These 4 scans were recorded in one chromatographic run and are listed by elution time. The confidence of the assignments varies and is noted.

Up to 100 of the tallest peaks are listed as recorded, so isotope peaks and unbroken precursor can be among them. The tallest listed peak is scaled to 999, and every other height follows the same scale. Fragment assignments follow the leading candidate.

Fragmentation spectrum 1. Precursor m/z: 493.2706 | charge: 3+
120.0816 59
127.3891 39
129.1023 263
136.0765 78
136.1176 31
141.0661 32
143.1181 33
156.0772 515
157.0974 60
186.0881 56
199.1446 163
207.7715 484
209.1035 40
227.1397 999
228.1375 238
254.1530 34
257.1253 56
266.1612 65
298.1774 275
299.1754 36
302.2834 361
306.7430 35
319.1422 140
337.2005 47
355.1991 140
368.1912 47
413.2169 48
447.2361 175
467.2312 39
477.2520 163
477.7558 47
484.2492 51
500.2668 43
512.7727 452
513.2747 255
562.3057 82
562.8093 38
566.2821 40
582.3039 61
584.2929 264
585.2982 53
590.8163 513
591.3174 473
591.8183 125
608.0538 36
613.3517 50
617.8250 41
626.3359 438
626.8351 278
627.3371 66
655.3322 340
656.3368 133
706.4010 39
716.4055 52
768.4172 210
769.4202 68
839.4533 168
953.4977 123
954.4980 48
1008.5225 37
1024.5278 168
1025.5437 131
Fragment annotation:
internal-GV-CO: 129.1023
Imm-Y: 136.0765
y1: 156.0772
internal-GV: 157.0974
internal-AN: 186.0881
a2: 199.1446
internal-AH: 209.1035
b2: 227.1397
internal-ANA: 257.1253
internal-HK: 266.1612
b3: 298.1774
y2: 319.1422
internal-AHK: 337.2005
b4: 355.1991
y3: 447.2361
y8(2+): 477.2520
y8(2+) M+1: 477.7558
internal-AHKY: 500.2668
y9(2+): 512.7727
y9(2+) M+1: 513.2747
y10(2+): 562.3057
y10(2+) M+1: 562.8093
y4-H2O: 566.2821
y11-NH3(2+): 582.3039
y4: 584.2929
y4 M+1: 585.2982
y11(2+): 590.8163
y11(2+) M+1: 591.3174
y11(2+) M+2: 591.8183
y12-NH3(2+): 617.8250
y12(2+): 626.3359
y12(2+) M+1: 626.8351
y12(2+) M+2: 627.3371
y5: 655.3322
y5 M+1: 656.3368
y6: 768.4172
y6 M+1: 769.4202
y7: 839.4533
y8: 953.4977
y8 M+1: 954.4980
y9: 1024.5278
Best candidate: (+27.99)-VVAGVANALAHKYH (good, 85%)
Error: +4.2 ppm; Cleavages seen: 12 of 13

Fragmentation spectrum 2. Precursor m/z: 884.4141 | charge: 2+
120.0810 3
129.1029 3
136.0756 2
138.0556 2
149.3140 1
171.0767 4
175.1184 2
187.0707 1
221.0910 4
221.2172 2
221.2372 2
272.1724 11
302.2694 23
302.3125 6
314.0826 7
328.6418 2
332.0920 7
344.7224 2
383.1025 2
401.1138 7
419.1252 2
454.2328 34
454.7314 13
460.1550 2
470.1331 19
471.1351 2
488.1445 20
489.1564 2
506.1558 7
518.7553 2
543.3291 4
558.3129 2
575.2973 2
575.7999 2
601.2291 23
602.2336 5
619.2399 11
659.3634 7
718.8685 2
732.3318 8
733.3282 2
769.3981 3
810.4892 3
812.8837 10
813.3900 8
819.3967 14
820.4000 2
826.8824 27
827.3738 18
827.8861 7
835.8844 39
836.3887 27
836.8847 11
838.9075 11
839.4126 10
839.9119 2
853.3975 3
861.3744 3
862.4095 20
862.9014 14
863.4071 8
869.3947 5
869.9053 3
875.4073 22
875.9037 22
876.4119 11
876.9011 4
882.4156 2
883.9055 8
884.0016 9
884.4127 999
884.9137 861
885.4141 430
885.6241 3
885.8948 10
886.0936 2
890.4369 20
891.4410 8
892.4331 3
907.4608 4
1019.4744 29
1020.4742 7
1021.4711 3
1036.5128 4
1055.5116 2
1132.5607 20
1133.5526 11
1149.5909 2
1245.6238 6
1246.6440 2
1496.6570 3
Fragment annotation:
Imm-F: 120.0810
y2: 272.1724
b3-H2O: 314.0826
b3: 332.0920
b4-H2O: 401.1138
b4: 419.1252
y7(2+): 454.2328
y7(2+) M+1: 454.7314
b5-H2O: 488.1445
b5: 506.1558
y8(2+): 518.7553
y4-NH3: 558.3129
y9(2+): 575.2973
y9(2+) M+1: 575.7999
b6-H2O: 601.2291
b6-H2O M+1: 602.2336
b6: 619.2399
y5-NH3: 659.3634
y12(2+): 718.8685
b7: 732.3318
y13(2+): 769.3981
y6-NH3: 819.3967
y6-NH3 M+1: 820.4000
b14(2+): 826.8824
b8: 861.3744
prec-H2O(2+): 875.4073
prec-H2O(2+) M+1: 875.9037
prec-H2O(2+) M+2: 876.4119
prec(2+): 884.4127
prec(2+) M+1: 884.9137
prec(2+) M+2: 885.4141
y7-NH3: 890.4369
y7-NH3 M+1: 891.4410
y7: 907.4608
y8-NH3: 1019.4744
y8-NH3 M+1: 1020.4742
y8-NH3 M+2: 1021.4711
y8: 1036.5128
y9-NH3: 1132.5607
y9: 1149.5909
b13: 1496.6570
Best candidate: C(+39.99)STSSLLEAC(+57.02)TFRRP (fair, 75%)

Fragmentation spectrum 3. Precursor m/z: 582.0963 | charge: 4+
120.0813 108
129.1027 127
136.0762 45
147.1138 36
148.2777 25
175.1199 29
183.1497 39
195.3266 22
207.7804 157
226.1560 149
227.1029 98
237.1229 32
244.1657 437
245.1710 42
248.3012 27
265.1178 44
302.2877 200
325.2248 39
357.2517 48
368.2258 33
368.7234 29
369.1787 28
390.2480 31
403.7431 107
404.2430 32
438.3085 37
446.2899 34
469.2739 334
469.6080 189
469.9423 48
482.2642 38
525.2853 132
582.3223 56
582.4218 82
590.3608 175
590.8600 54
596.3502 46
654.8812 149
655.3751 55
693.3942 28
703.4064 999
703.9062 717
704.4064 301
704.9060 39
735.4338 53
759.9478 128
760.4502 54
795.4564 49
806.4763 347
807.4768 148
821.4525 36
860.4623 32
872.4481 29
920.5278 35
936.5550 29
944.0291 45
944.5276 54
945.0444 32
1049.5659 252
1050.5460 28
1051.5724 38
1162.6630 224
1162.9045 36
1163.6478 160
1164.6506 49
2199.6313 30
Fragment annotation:
y1-H2O: 129.1027
y1: 147.1138
a2: 183.1497
y2-H2O: 226.1560
internal-PE: 227.1029
y2: 244.1657
y2 M+1: 245.1710
internal-PKV: 325.2248
y3: 357.2517
b7(2+): 368.2258
internal-PEAA: 369.1787
b8(2+): 403.7431
b8(2+) M+1: 404.2430
b4: 438.3085
y12(3+): 469.2739
y12(3+) M+1: 469.6080
y12(3+) M+2: 469.9423
internal-PEAAL: 482.2642
y10(2+): 590.3608
y10(2+) M+1: 590.8600
y11(2+): 654.8812
y12(2+): 703.4064
y12(2+) M+1: 703.9062
y12(2+) M+2: 704.4064
y12(2+) M+3: 704.9060
b7: 735.4338
y13(2+): 759.9478
y13(2+) M+1: 760.4502
y14(2+): 795.4564
b8: 806.4763
b8 M+1: 807.4768
y17(2+): 944.0291
y17(2+) M+1: 944.5276
Best candidate: LPKVPEAALPEVRLPEVELPK isolated at M+1 (good, 90%)
Cleavages seen: 9 of 20; Taxon: Homo sapiens

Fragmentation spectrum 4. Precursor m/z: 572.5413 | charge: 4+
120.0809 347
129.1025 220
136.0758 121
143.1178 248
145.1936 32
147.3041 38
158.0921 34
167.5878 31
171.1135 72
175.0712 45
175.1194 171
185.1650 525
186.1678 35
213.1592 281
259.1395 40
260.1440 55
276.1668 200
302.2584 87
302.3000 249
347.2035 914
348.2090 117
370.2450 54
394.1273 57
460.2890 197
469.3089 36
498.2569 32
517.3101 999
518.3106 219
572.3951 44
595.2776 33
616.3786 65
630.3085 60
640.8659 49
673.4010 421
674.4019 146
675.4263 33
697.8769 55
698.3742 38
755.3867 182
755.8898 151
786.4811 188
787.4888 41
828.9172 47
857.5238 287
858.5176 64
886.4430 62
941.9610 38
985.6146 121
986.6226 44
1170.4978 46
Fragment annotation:
Imm-F: 120.0809
Imm-Y: 136.0758
internal-LG-CO: 143.1178
y1-NH3: 158.0921
internal-LG: 171.1135
internal-SS: 175.0712
y1: 175.1194
a2: 185.1650
a2 M+1: 186.1678
b2: 213.1592
y2-NH3: 259.1395
internal-MK: 260.1440
y2: 276.1668
y3: 347.2035
y3 M+1: 348.2090
internal-KALG: 370.2450
internal-DDY: 394.1273
y4: 460.2890
b5-H2O: 498.2569
y5: 517.3101
y5 M+1: 518.3106
y6: 616.3786
b6: 630.3085
y7: 673.4010
y7 M+1: 674.4019
y13(2+): 697.8769
y13(2+) M+1: 698.3742
y14(2+): 755.3867
y14(2+) M+1: 755.8898
y8: 786.4811
y8 M+1: 787.4888
y15(2+): 828.9172
y9: 857.5238
y17-NH3(2+): 941.9610
y10: 985.6146
y10 M+1: 986.6226
b10: 1170.4978
Best candidate: LVSSENFDDYMKALGVGLATR isolated at M+1 (firm, 99%)
Cleavages seen: 15 of 20; Taxon: Homo sapiens

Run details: The sample was prepared from Homo sapiens. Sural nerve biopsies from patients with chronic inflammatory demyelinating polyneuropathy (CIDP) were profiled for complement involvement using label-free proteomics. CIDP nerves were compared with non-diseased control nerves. Sample conditions: material: sural nerve. Digestion was done with trypsin. Tandem mass spectra were obtained on Q Exactive HF by means of HCD fragmentation.